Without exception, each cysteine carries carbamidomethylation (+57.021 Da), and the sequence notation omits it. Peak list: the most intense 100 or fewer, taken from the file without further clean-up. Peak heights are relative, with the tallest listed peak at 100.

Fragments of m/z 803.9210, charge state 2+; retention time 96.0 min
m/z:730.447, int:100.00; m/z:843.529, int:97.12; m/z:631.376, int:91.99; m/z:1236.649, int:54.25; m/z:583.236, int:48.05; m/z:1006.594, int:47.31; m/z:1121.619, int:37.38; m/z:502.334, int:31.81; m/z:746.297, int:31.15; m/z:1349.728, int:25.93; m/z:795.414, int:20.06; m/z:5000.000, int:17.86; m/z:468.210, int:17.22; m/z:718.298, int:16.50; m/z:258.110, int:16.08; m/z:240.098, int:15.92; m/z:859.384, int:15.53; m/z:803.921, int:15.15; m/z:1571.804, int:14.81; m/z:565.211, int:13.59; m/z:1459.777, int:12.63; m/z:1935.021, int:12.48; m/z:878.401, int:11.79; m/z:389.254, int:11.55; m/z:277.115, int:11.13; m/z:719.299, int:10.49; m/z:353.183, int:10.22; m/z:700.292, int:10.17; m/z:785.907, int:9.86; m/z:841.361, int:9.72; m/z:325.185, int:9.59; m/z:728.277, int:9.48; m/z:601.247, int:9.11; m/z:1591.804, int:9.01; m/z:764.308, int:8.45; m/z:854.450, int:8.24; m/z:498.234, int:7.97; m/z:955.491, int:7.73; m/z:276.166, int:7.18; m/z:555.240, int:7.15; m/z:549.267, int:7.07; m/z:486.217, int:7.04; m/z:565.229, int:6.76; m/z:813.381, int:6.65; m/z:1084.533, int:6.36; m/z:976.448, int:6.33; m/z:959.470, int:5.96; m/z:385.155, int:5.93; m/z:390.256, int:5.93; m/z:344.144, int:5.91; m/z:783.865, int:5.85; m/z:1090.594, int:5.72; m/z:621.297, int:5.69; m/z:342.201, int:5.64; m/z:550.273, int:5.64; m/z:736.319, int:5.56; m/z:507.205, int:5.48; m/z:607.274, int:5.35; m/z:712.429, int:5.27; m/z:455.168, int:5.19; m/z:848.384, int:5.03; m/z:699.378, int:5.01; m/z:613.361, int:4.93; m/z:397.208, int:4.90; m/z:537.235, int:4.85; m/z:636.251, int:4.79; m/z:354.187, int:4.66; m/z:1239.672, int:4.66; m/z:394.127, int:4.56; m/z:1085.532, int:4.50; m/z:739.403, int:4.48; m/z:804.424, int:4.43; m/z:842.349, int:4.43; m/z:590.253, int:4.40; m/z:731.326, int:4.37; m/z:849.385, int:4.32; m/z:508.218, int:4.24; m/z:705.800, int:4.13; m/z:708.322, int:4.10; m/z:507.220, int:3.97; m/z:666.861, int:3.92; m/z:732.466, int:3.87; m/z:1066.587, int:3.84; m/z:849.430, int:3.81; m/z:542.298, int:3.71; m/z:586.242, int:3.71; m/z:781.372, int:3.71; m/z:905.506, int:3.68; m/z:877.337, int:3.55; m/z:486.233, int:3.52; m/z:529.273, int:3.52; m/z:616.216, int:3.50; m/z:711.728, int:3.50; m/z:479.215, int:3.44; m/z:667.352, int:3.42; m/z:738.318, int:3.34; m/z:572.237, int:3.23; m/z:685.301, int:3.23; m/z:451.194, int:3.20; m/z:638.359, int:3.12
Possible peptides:
1) EQLDDYLVELLTR (confidence 99%)
Mass error: +1.5 ppm; Intensity explained: 66%; Cleavages seen: 11 of 12; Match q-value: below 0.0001
Fragment annotation: 730.447 -> y(6), 843.529 -> y(7), 631.376 -> y(5), 1236.649 -> y(10), 583.236 -> b(5)-H2O, 1006.594 -> y(8), 1121.619 -> y(9), 502.334 -> y(4), 746.297 -> b(6)-H2O, 1349.728 -> y(11), 795.414 -> prec-NH3 2+, 468.210 -> b(4)-H2O, 258.110 -> b(2), 240.098 -> b(2)-H2O, 859.384 -> b(7)-H2O, 803.921 -> prec 2+, 1459.777 -> y(12)-H2O, 389.254 -> y(3), 353.183 -> b(3)-H2O, 601.247 -> b(5), 764.308 -> b(6), 276.166 -> y(2), 486.217 -> b(4), 976.448 -> b(8), 390.256 -> y(3) M+1, 344.144 -> int LDD, 342.201 -> int LVE, 736.319 -> a(6), 507.205 -> int LDDY, 712.429 -> y(6)-H2O, 613.361 -> y(5)-H2O, 354.187 -> b(3)-H2O M+1, 394.127 -> int DDY, 739.403 -> y(12) 2+, 804.424 -> prec 2+ M+1, 666.861 -> y(11)-NH3 2+

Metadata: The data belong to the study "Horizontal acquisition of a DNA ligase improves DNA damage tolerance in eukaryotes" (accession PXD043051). Taxon: Adineta vaga. For digestion, trypsin was used. Spectra were acquired on timsTOF Pro.